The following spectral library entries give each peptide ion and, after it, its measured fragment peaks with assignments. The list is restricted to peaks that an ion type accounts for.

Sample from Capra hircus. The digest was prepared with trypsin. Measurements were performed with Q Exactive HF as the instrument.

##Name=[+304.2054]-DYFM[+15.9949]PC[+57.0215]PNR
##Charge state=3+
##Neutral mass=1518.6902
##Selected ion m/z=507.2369
m/z          height       annotation
--------------------------------------
112.087      5            R-NH3 immonium
133.043      3            C(cam) immonium
136.076      30           Y immonium
158.093      4            y1-NH3+
175.119      24           y1+
184.108      1            int(PN-CO)
212.104      7            int(PN)
230.095      13           int(PC[+57.0215]-CO)
258.091      12           int(PC[+57.0215])
272.136      7            y2-NH3+
289.163      2            y2+
322.152      2            y5++
368.204      2            y3-H2O+
369.189      25           y3-NH3+
372.136      2            int(C[+57.0215]PN)
386.215      33           y3+
420.236      100          b1+
485.904      4            p-CH4SO+++
529.221      6            y4-NH3+
546.246      12           y4+
555.305      27           a2+
583.299      64           b2+
626.274      6            y5-NH3+
643.299      68           y5+
702.373      17           a3+
726.334      7            y6-CH4SO+
730.369      23           b3+
$$$$
P(correct): 0.99

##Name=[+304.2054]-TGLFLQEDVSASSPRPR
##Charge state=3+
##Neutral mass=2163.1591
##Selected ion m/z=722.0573
m/z          height       annotation
--------------------------------------
101.071      35           Q immonium
102.055      18           E immonium
175.119      23           y1+
272.169      32           y2+
406.258      20           b1+
463.279      50           b2+
478.772      59           y9++
548.366      33           a3+
576.362      100          b3+
753.404      18           y7-NH3+
836.523      35           b5+
840.430      33           y8-NH3+
857.457      39           y8+
939.498      17           y9-NH3+
956.540      26           y9+
1183.572     16           y11-NH3+
1311.647     22           y12-NH3+
$$$$
P(correct): 0.99

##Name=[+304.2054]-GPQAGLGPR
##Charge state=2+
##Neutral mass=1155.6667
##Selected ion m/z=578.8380
m/z          height       annotation
--------------------------------------
101.071      24           Q immonium
112.087      26           R-NH3 immonium
158.093      19           y1-NH3+
175.119      100          y1+
255.146      32           y2-NH3+
305.210      38           intact tag
312.168      39           y3-NH3+
329.195      18           y3+
362.230      78           b1+
499.295      32           y5+
570.340      28           y6+
587.339      19           b3+
681.369      21           y7-NH3+
715.401      27           b5+
795.460      71           y8+
$$$$
P(correct): 0.99

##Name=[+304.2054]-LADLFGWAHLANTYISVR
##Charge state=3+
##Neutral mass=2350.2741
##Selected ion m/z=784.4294
m/z          height       annotation
--------------------------------------
110.071      100          H immonium
112.087      6            R-NH3 immonium
136.076      9            Y immonium
159.092      38           W immonium
175.119      13           y1+
418.295      22           b1+
489.334      7            b2+
604.360      41           b3+
717.444      24           b4+
852.461      7            y7+
864.510      13           b5+
921.535      25           b6+
923.493      39           y8+
1036.577     26           y9+
1173.633     10           y10+
1178.655     11           b8+
$$$$
P(correct): 0.99